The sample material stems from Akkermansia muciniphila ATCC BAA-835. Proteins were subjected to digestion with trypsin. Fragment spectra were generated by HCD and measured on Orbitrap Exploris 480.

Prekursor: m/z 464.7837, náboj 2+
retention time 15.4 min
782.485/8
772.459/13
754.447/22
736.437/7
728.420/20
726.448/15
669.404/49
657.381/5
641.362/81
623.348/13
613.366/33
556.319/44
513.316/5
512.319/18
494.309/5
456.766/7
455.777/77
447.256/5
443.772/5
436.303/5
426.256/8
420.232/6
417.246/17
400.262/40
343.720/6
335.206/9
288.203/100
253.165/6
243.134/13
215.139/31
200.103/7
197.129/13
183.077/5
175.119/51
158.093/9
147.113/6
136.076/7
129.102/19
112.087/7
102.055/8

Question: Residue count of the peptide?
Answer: Peptide length = 7 residues.

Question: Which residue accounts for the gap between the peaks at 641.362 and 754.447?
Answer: Spacing 113.085 -> leucine or isoleucine (L/I), residue mass 113.084.

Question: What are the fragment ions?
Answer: 175.119 y1 +R, 288.203 y2 +I, 417.246 y3 +E, 343.720 y5 2+ +IR, 400.262 y6 2+ +L, 243.134 b2 +EL, 512.319 b4 +IR, 641.362 b5 +E, 754.447 b6 +I, 158.093 y1-NH3, 556.319 y4-NH3, 669.404 y5-NH3, 335.206 y5-NH3 2+, 782.485 y6-NH3, 494.309 b4-H2O, 623.348 b5-H2O, 736.437 b6-H2O, 102.055 a1, 215.139 a2, 613.366 a5, 726.448 a6, 455.777 precursor-H2O 2+, 112.087 imm. R-NH3

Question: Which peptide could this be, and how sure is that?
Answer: {"ELIREIR": "98%"}

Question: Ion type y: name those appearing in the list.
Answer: y1, y2, y3, y5 and y6.